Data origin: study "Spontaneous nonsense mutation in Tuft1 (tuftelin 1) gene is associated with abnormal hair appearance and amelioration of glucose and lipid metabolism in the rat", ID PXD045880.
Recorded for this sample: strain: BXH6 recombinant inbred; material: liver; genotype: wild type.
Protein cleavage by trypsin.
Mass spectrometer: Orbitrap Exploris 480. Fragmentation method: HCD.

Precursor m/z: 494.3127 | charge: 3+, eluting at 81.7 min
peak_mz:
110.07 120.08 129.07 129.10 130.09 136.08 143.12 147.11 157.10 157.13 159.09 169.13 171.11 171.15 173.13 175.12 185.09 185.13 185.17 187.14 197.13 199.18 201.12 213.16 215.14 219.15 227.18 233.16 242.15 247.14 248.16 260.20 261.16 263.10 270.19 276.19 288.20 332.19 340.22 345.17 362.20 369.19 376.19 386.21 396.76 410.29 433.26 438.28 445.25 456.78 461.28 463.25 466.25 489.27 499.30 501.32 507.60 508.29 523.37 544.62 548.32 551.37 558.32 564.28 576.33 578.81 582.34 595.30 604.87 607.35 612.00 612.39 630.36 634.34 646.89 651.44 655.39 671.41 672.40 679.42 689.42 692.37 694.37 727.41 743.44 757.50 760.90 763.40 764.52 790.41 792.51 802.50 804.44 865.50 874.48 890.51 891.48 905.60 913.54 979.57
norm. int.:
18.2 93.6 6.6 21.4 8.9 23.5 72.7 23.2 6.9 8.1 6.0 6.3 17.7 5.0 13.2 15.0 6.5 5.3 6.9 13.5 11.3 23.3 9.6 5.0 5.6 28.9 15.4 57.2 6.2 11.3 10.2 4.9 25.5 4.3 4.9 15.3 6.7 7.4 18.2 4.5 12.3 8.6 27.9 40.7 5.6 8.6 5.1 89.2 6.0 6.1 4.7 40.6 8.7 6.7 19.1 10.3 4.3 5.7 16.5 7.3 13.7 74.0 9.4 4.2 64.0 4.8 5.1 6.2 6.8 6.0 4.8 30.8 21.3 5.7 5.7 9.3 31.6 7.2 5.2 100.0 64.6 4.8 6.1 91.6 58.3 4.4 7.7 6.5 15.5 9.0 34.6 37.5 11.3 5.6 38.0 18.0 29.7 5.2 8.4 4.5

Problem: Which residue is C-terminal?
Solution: Lysine, symbol K.

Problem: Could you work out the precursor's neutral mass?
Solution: From (m/z − 1.00728) × 3 we get 1479.916 Da.

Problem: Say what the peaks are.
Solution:
129.10  y1-H2O
130.09  y1-NH3
147.11  y1
175.12  b3-H2O++
248.16  y2
270.19  b2
276.19  b5++
340.22  b6++
345.17  y3-NH3
362.20  y3
396.76  b7++
410.29  a4
438.28  b4
456.78  y8-H2O++
463.25  y4
523.37  a5
551.37  b5
558.32  y5-H2O
576.33  y5
671.41  y6-H2O
679.42  b6
689.42  y6
792.51  b7
802.50  y7
905.60  b8
913.54  y8-NH3

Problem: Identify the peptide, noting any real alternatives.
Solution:
1) RLPALQILLTNTK - 99%

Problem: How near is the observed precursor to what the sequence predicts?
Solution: The m/z should be 494.3118 in theory, so the error is +1.7 ppm.